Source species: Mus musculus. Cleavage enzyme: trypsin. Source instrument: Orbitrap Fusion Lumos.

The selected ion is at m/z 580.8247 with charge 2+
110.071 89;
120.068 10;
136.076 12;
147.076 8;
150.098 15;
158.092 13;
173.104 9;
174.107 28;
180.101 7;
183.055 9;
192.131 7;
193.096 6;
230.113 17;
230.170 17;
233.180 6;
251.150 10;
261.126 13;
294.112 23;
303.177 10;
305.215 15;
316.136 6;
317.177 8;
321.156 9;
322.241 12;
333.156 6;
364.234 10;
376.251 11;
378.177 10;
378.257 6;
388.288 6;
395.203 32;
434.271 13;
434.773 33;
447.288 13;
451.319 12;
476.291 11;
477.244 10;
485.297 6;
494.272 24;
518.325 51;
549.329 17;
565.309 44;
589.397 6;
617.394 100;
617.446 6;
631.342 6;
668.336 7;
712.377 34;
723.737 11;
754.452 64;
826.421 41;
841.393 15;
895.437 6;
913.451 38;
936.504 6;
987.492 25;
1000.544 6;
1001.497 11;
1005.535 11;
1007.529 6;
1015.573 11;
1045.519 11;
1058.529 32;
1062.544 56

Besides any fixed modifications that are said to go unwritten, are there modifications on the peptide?
Yes. To report: a TMTpro tag on the N-terminus and oxidation on M7.

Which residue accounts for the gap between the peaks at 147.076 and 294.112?
The spacing comes out at 147.036. That corresponds to methionine (M) with oxidation, residue mass 147.035.

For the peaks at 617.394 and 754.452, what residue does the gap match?
The step is 137.058; histidine (H) has residue mass 137.059 and matches it.

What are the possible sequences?
1. (+304.21)-AAAVHLM(+15.99)Q [99%]

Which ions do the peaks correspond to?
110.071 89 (immonium H);
120.068 10 (?);
136.076 12 (?);
147.076 8 (y(1));
150.098 15 (?);
158.092 13 (?);
173.104 9 (?);
174.107 28 (?);
180.101 7 (?);
183.055 9 (?);
192.131 7 (?);
193.096 6 (?);
230.113 17 (y(2)-CH4SO);
230.170 17 (?);
233.180 6 (?);
251.150 10 (?);
261.126 13 (?);
294.112 23 (y(2));
303.177 10 (?);
305.215 15 (cleaved tag);
316.136 6 (?);
317.177 8 (?);
321.156 9 (?);
322.241 12 (?);
333.156 6 (?);
364.234 10 (?);
376.251 11 (b(1));
378.177 10 (?);
378.257 6 (?);
388.288 6 (?);
395.203 32 (?);
434.271 13 (b(6)++);
434.773 33 (?);
447.288 13 (b(2));
451.319 12 (?);
476.291 11 (?);
477.244 10 (?);
485.297 6 (?);
494.272 24 (?);
518.325 51 (b(3));
549.329 17 (?);
565.309 44 (?);
589.397 6 (a(4));
617.394 100 (b(4));
617.446 6 (?);
631.342 6 (?);
668.336 7 (?);
712.377 34 (?);
723.737 11 (?);
754.452 64 (b(5));
826.421 41 (?);
841.393 15 (?);
895.437 6 (?);
913.451 38 (?);
936.504 6 (?);
987.492 25 (?);
1000.544 6 (?);
1001.497 11 (?);
1005.535 11 (?);
1007.529 6 (?);
1015.573 11 (?);
1045.519 11 (?);
1058.529 32 (?);
1062.544 56 (?)

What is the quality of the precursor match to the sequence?
The expected m/z is 580.8245, making the error +0.4 ppm.